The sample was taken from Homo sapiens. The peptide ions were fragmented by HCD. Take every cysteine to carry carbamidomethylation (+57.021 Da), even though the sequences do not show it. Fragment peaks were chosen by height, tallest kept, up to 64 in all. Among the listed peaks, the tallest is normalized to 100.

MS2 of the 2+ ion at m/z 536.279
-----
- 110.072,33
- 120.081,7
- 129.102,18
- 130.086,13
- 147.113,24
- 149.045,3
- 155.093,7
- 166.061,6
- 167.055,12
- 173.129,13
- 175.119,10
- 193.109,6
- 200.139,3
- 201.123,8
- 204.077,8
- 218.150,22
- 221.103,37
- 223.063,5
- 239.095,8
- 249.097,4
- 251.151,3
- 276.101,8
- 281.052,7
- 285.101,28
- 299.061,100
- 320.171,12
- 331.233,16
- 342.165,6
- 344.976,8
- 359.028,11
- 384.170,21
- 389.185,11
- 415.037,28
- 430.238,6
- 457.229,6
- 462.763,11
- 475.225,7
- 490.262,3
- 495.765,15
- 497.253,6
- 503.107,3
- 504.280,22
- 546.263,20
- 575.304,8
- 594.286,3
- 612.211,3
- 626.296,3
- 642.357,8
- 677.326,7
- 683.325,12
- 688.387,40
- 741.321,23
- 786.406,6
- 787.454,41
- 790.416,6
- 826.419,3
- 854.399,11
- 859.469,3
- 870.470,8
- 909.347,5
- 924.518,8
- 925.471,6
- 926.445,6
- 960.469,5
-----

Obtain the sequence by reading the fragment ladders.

For the precursor at m/z 536.279 in charge state 2+, the neutral mass is 1070.543 Da.

y series from the C-terminal end, starting value H2O + H+ (19.018):
y1 147.113: +128.095 = K
y2 218.150: +71.037 = A
y3 331.233: +113.083 = L/I
y5 575.304: +244.071 = a gap that fits D + E, or M(+15.99) + P (order open)
y6 688.387: +113.083 = L/I
y7 787.454: +99.067 = V
y8 924.518: +137.064 = H
Last y -> MH+ (whole peptide): 147.03 = M(+15.99)

The b ions, taken from the N-terminus, build up from a proton (1.007):
b2 285.101: +284.094 = a gap that fits H + M(+15.99) (order open)
b3 384.170: +99.069 = V
b4 497.253: +113.083 = L/I
b5 626.296: +129.043 = E
b6 741.321: +115.025 = D
b7 854.399: +113.078 = L/I
From the last b ion to the whole peptide (MH+, less water): 199.14 = a gap that fits A + K (order open)

Spectrum assigned to M(+15.99)HVLEDIAK (calc. 1070.543 Da). The steps do not tell L from I, so the letters chosen there are not shown by the ladders.

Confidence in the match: very strong, 99%
Explained peaks:
y_1	147.113
y_2	218.150
y_3	331.233
y_5	575.304
y_6	688.387
y_7	787.454
y_8	924.518
y_8^2	462.763
b_2	285.101
b_3	384.170
b_4	497.253
b_5	626.296
b_6	741.321
b_7	854.399
y_1-18	129.102
y_1-17	130.086
y_2-18	200.139
y_2-17	201.123
b_2-64	221.103
b_3-64	320.171
b_6-64	677.326
prec-64^2	504.280
internal VLED	457.229
imm H	110.072